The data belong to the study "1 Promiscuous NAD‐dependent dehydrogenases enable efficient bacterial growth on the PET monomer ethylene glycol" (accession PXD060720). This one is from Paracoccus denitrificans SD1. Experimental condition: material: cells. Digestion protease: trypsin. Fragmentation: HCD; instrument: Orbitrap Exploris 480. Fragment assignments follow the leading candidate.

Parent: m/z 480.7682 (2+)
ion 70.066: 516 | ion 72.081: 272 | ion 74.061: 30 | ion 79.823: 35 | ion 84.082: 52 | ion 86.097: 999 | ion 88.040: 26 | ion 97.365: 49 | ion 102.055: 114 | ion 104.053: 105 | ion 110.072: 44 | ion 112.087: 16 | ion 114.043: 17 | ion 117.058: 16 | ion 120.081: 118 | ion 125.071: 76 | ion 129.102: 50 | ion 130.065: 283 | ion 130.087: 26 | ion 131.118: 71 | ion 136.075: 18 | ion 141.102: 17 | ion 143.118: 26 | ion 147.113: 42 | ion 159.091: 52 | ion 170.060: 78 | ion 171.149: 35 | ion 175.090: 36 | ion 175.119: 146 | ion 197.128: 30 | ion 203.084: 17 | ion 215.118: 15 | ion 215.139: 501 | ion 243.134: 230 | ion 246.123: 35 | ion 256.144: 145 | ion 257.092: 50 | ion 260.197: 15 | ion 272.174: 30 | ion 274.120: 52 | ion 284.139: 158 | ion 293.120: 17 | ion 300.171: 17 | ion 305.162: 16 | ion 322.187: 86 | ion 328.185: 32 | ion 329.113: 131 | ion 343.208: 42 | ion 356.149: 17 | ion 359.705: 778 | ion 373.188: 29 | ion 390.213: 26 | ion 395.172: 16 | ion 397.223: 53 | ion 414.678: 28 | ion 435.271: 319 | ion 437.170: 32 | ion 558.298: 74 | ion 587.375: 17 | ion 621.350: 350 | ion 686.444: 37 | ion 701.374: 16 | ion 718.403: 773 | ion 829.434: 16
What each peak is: y1 (175.119), y2 (322.187), y3 (435.271), y4 (621.350), y5 (718.403), y5^2 (359.705), b2 (243.134), y2-NH3 (305.162), y5-NH3 (701.374), y6-H2O (829.434), a2 (215.139), internal-PW-CO (256.144), internal-WL-CO (272.174), internal-PW (284.139), internal-WL (300.171), internal-PWL (397.223), immonium P (70.066), immonium L/I (86.097), immonium E (102.055), immonium R-NH3 (112.087), immonium F (120.081), immonium W (159.091)
Sequence: LEPWLFR
Probability correct: 99%
Modified residues: none
Monoisotopic mass: 959.5229 Da
Mass error: -1.1 ppm
Share of listed intensity explained: 72%
Bonds covered: 5 of 6
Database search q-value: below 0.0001
Species: Paracoccus denitrificans
Neutral mass: 959.522 Da
Order taken from the database: L1-E2